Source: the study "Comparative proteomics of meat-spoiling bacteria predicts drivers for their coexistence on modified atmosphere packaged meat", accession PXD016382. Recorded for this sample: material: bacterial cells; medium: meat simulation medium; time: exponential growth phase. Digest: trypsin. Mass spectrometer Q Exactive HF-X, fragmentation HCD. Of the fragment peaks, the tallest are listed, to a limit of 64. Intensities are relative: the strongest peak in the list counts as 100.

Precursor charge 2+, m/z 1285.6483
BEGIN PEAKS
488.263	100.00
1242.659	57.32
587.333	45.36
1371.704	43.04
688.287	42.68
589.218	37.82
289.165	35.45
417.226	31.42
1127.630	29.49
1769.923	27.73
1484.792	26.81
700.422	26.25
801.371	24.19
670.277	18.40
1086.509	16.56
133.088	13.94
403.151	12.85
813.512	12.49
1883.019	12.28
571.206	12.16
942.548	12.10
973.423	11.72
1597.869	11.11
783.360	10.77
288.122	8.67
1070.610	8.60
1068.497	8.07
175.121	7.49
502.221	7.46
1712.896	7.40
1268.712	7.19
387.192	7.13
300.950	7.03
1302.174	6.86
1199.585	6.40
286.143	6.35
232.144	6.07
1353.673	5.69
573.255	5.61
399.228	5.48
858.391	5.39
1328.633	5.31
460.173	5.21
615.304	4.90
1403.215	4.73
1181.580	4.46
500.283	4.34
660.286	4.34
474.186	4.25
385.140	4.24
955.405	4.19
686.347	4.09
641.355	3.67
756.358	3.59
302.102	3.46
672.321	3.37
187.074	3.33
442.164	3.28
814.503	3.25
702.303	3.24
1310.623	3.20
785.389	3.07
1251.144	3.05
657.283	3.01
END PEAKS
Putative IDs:
- DADTGEVLGDLLEN[Deamidated]GQELLVAQGGR (99%)
PTMs: deamidation on N14; Molecular formula: C107H176N30O43; Precursor mass error: +12.2 ppm; Bond coverage: 22 of 24; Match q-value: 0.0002; Observed mass: 2569.282 Da
Peak annotations: y1+ 175.121, b2+ 187.074, y2+ 232.144, internal GEV 286.143, internal ADT 288.122, y3+ 289.165, b3+ 302.102, b4-H2O+ 385.140, internal TGEV 387.192, internal GEVL 399.228, b4+ 403.151, y4+ 417.226, b5-H2O+ 442.164, b5+ 460.173, y5+ 488.263, b6-H2O+ 571.206, y6+ 587.333, b6+ 589.218, b7-H2O+ 670.277, b7+ 688.287, y7+ 700.422, b8-H2O+ 783.360, b8+ 801.371, b9+ 858.391, y9+ 942.548, b10-H2O+ 955.405, b10+ 973.423, b11-H2O+ 1068.497, y10+ 1070.610, b11+ 1086.509, y11+ 1127.630, b12-H2O+ 1181.580, b12+ 1199.585, y12+ 1242.659, b13-H2O+ 1310.623, b13+ 1328.633, y13+ 1371.704, y14+ 1484.792, y15+ 1597.869, y16+ 1712.896, y17+ 1769.923, y18+ 1883.019